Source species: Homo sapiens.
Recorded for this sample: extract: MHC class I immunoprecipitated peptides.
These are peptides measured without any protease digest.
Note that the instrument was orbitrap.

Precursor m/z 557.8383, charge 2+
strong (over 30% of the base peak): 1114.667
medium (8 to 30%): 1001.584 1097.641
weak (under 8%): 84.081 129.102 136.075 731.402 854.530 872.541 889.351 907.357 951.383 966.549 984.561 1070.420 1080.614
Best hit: KVRVSQREL
P(correct): 90%
Alternatives: -
Modified residues: none
Bond coverage: 2 of 8
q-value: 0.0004
Order taken from the database: K1-R3, V4-R7, E8-L9
Peak identities: 731.402: y6, 854.530: b7, 966.549: b8-NH3, 1114.667: prec, 84.081: imm K-NH3